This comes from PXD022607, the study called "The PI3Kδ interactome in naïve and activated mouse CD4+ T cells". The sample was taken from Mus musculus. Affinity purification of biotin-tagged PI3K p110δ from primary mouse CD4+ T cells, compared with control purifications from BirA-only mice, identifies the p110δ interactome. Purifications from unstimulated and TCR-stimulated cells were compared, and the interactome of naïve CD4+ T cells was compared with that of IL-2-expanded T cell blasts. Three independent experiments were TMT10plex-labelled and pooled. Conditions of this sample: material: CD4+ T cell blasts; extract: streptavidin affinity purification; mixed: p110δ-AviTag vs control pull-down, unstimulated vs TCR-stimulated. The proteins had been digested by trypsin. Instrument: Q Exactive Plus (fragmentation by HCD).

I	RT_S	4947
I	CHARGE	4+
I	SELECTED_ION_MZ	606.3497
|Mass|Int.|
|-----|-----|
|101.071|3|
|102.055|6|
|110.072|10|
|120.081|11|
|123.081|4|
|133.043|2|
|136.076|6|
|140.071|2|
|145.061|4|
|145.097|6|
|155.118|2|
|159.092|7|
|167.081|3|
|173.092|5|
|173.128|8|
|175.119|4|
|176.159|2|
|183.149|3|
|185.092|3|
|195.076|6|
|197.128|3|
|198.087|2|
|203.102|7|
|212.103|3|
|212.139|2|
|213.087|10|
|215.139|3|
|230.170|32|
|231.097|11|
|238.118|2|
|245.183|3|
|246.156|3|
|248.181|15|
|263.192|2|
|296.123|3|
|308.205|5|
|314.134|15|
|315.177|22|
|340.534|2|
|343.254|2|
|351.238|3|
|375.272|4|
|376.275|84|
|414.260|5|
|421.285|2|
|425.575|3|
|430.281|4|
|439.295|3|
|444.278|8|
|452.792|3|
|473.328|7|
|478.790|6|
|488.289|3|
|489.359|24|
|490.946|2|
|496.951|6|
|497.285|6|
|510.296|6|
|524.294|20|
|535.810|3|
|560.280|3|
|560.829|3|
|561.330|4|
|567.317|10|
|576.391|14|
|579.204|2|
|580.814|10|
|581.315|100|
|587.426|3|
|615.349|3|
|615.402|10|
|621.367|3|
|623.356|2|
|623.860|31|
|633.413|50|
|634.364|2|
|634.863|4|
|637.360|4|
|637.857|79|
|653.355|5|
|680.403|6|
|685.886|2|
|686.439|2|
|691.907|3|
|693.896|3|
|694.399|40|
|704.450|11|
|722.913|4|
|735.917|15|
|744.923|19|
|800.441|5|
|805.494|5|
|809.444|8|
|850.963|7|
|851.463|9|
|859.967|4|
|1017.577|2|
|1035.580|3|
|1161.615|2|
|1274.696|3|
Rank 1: [+229.1629]-K[+229.1629]NWC[+57.0215]NLITETAGSLK[+229.1629] (confident, 99%)
Molecular formula: C99[13C]12H183N24[15N]3O30S
Monoisotopic mass: 2421.3659 Da
Precursor mass error: +1.6 ppm
Explained intensity: 67%
Bonds covered: 14 of 14
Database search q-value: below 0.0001
Protein: Rho guanine nucleotide exchange factor 1 (Arhgef1, Q61210)
Residues: 748-762
Species: Mus musculus
Precursor neutral mass: 2421.370 Da
Matched peaks: 102.055 [immonium E] | 133.043 [immonium C(cam)] | 145.061 [GS internal] | 145.097 [TA-CO internal] | 159.092 [immonium W] | 173.092 [TA internal] | 197.128 [IT-H2O internal] | 203.102 [TE-CO internal] | 213.087 [TE-H2O internal] | 215.139 [IT internal] | 230.170 [whole tag] | 231.097 [TE internal] | 245.183 [y2++] | 308.205 [y4-H2O++] | 351.238 [b2++] | 376.275 [y1] | 444.278 [b3++] | 489.359 [y2] | 524.294 [b4++] | 576.391 [y3] | 581.315 [b5++] | 587.426 [b1] | 615.402 [y4-H2O] | 633.413 [y4] | 637.857 [b6++] | 685.886 [b7-NH3++] | 686.439 [y5-H2O] | 694.399 [b7++] | 704.450 [y5] | 735.917 [b8-H2O++] | 744.923 [b8++] | 800.441 [b9-H2O++] | 805.494 [y6] | 809.444 [b9++] | 850.963 [b10-H2O++] | 851.463 [b10-H2O++ 13C] | 859.967 [b10++] | 1017.577 [y8-H2O] | 1035.580 [y8] | 1161.615 [b5] | 1274.696 [b6]